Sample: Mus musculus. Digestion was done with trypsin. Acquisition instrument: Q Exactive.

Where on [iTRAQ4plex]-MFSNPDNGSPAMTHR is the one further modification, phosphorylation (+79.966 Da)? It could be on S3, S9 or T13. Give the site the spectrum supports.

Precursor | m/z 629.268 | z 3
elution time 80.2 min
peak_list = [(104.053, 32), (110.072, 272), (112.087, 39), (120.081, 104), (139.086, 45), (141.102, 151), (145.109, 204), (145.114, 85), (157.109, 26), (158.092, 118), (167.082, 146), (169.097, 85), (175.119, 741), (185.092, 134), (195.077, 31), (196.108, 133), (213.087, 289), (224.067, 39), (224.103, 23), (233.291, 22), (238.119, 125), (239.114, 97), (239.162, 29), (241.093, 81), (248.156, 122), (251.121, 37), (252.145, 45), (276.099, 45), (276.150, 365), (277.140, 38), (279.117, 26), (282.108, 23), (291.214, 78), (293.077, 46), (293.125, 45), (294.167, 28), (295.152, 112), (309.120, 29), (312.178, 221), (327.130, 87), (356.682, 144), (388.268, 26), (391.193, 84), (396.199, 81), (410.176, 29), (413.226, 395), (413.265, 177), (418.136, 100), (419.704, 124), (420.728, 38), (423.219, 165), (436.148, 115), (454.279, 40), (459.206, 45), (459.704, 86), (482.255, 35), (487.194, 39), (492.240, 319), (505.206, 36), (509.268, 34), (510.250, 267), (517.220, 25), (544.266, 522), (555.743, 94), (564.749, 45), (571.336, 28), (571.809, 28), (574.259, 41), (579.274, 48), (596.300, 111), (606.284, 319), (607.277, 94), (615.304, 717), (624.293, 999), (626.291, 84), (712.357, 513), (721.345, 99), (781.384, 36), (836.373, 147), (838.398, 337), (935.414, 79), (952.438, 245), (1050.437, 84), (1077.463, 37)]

It is on S9, making the peptide [iTRAQ4plex]-MFSNPDNGS[Phospho]PAMTHR. Looking at y4 at 544.266, y5 at 615.304 and y6 at 712.357, the match is with S9, not with T13. Modification at S9 explains b3 at 510.250, b4 at 624.293 and b6 at 836.373; modification at S3 does not.

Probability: 99%
Fragment assignments:
mz,ion
104.053,immonium M
110.072,immonium H
112.087,immonium R-17
120.081,immonium F
141.102,int. PA-28
145.109,cleaved tag
157.109,y1-18
158.092,y1-17
169.097,int. PA
175.119,y1
185.092,int. PD-28
213.087,int. PD
239.114,int. TH
248.156,a1
276.150,b1
294.167,y2-18
295.152,y2-17
312.178,y2
327.130,int. NPD
356.682,y6^2
391.193,y7-98^2
396.199,y3-17
413.226,y3
419.704,y8-98^2
423.219,b2
482.255,a3
492.240,b3-18
510.250,b3
544.266,y4
596.300,a4
606.284,b4-18
615.304,y5
624.293,b4
712.357,y6
721.345,b5
781.384,y7-98
836.373,b6
838.398,y8-98
952.438,y9-98